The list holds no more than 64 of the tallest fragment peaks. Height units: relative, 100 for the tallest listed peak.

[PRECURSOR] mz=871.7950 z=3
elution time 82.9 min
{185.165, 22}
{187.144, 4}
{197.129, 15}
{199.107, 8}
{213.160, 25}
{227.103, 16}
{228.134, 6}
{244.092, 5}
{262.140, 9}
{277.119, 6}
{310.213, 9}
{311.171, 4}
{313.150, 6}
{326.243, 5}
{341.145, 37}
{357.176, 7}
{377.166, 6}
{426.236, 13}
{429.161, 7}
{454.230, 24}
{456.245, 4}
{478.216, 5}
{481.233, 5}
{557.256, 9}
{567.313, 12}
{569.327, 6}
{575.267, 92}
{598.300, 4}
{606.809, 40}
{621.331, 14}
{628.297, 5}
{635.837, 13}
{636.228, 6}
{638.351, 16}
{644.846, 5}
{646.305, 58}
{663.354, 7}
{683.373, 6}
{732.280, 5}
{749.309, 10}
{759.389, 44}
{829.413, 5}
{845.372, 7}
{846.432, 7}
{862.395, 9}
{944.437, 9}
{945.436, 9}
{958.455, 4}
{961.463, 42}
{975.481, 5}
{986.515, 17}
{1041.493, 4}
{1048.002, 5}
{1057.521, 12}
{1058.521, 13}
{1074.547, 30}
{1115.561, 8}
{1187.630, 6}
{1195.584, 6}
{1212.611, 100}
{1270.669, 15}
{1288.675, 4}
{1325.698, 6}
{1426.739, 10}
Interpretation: LVINENYDIITLPENILAPTDDK (0.99)
Modifications: none
Formula: C117H189N27O40
Monoisotopic mass: 2612.3585 Da
Error: +1.8 ppm
Backbone bonds with an ion: 18 of 22
Source protein: Troponin I (PSYICH_LOCUS2233, A0A9P0G3I4)
Precursor neutral mass: 2612.363 Da
Order not fixed by the main ion series: L1-V2, N4-E5, N15-I16, D22-K23
What each peak is: a2 185.165, int PT 199.107, b2 213.160, int PE 227.103, int IN 228.134, int NE 244.092, y2 262.140, b3 326.243, int PEN 341.145, int INE 357.176, y3 377.166, int PTDD 429.161, int LPEN 454.230, int VINE 456.245, y4 478.216, y5-H2O 557.256, int PENIL 567.313, b5 569.327, y5 575.267, y11-NH3^2 598.300, y11^2 606.809, y6-H2O 628.297, int PENILA 638.351, y6 646.305, y12^2 663.354, b6 683.373, y7 759.389, b7-NH3 829.413, b7 846.432, b8-NH3 944.437, b8-NH3 isotope 945.436, b8 961.463, y9 986.515, b9-NH3 1057.521, b9-NH3 isotope 1058.521, b9 1074.547, y10 1115.561, b10 1187.630, y11-NH3 1195.584, y11 1212.611, b11-H2O 1270.669, b11 1288.675, y12 1325.698, y13 1426.739

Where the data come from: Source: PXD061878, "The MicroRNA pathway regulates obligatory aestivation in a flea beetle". The biological material was derived from Psylliodes chrysocephalus. Sample conditions: material: whole body, adult females (pool of 4). Digestion enzyme: trypsin. The mass spectrometer used was Q Exactive, with HCD as the fragmentation method.